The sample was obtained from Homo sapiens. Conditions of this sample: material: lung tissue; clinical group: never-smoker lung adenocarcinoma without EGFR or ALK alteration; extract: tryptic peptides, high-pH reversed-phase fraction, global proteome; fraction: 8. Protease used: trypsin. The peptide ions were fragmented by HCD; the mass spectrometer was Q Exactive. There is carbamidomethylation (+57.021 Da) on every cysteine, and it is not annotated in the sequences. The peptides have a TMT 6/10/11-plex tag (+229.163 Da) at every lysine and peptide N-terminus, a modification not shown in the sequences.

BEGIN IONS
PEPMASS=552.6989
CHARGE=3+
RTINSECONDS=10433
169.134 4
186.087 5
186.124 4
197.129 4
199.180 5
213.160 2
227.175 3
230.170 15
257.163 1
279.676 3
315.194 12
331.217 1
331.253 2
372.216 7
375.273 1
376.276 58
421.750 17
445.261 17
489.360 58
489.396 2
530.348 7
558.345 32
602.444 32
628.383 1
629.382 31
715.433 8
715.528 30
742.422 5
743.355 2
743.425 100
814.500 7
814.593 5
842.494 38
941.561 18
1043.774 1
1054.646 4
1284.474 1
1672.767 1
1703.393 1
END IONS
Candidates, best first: {"TNLANVVLLLK": "almost certain"}
Modified residues: only the fixed ones | Molecular formula: C71[13C]8H140N16[15N]2O19 | Theoretical neutral mass: 1655.0751 Da | Precursor error: -0.2 ppm | Matched intensity: 87% | Bond coverage: 10 of 10 | Measured neutral mass: 1655.075 Da | Order not fixed by the main ion series: none
Identified fragments: 376.28 y1, 489.36 y2, 602.44 y3, 715.53 y4, 814.59 y5, 331.22 b1, 445.26 b2, 558.35 b3, 629.38 b4, 743.43 b5, 842.49 b6, 941.56 b7, 1054.65 b8, 530.35 a3, 715.43 a5, 814.50 a6, 186.09 int(AN), 199.18 int(LL-28), 213.16 int(VL), 227.18 int(LL), 230.17 intact tag